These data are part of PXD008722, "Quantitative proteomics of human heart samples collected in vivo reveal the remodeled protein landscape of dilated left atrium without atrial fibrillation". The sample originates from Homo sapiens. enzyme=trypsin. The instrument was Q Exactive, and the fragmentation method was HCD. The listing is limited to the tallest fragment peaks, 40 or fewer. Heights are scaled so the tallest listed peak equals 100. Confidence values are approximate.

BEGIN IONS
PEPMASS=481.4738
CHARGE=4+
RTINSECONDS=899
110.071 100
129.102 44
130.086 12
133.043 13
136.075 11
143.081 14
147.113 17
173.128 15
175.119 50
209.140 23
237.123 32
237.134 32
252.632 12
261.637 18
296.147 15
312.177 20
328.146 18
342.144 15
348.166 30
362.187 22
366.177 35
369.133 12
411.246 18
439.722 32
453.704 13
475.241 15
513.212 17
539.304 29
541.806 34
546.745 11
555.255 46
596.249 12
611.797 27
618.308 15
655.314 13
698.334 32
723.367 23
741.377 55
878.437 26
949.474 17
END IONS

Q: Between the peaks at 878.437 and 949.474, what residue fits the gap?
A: Here the gap is 71.037, a match for alanine (A) with its residue mass of 71.037.

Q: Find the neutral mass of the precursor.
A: Result 1921.866 Da; calc: (m/z − 1.00728) × 4.

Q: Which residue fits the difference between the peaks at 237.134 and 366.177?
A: Peak-to-peak difference 129.043; matches glutamate (E), residue mass 129.043.

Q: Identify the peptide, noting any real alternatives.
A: HVEM(+15.99)TSLC(+57.02)AHW(+15.99)QVHR [90%]

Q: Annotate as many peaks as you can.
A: 110.071 -> Imm-H; 133.043 -> Imm-C(cam); 175.119 -> y1; 209.140 -> a2; 237.134 -> b2; 312.177 -> y2; 342.144 -> b6-H2O++; 348.166 -> b3-H2O; 366.177 -> b3; 369.133 -> internal C(+57.02)AH; 411.246 -> y3; 439.722 -> y6++; 475.241 -> y7++; 513.212 -> b4; 539.304 -> y4; 546.745 -> y8-NH3++; 555.255 -> y8++; 596.249 -> b5-H2O; 611.797 -> y9++; 655.314 -> y10++; 741.377 -> y5; 878.437 -> y6; 949.474 -> y7

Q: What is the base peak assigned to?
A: The ion Imm-H gives the peak at m/z 110.071; it corresponds to the immonium ion of histidine.

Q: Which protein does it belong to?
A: Collagen alpha-1(XIV) chain (COL14A1, Q05707), residues 929 to 943.

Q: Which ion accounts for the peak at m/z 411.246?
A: Ion: y3. m/z: 411.246. Corresponds to the last 3 residues (VHR), charge 1+.

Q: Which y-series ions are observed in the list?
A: y1, y2, y3, y4, y5, y6, y7, y8, y9 and y10.